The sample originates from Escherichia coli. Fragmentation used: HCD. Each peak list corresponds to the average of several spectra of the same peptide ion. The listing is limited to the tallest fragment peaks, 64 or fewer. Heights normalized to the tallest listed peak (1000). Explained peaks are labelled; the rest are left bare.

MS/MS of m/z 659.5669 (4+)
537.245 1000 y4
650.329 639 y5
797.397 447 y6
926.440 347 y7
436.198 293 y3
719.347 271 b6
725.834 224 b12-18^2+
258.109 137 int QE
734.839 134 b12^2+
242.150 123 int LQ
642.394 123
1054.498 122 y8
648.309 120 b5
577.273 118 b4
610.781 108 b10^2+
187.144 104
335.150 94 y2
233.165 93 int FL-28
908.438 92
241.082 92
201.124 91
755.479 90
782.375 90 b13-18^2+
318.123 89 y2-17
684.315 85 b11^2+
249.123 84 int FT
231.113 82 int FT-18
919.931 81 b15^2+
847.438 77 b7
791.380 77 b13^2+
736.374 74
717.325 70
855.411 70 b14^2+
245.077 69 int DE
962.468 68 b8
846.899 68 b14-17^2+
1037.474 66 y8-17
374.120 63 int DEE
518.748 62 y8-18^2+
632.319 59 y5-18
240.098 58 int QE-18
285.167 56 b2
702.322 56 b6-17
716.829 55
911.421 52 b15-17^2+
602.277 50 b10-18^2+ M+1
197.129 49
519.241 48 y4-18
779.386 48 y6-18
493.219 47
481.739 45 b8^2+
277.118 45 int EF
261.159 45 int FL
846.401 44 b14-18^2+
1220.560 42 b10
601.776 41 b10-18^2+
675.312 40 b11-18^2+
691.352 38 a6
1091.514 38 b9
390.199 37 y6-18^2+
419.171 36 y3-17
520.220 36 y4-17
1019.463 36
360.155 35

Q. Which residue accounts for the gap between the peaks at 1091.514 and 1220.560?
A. The gap comes to 129.046. The residue that fits is glutamate (E), residue mass 129.043.

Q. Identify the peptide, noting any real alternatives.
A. QRYEAAKDEEFTLQEFLTTC[+57.0215]R
ID confidence: 98%

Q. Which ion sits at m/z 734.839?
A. The m/z 734.839 peak is b12^2+, meaning the first 12 residues (QRYEAAKDEEFT), charge 2+.

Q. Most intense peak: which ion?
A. The peak at m/z 537.245 is the ion y4, which here means the last 4 residues (TTCR), charge 1+.

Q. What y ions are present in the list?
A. y2, y3, y4, y5, y6, y7 and y8.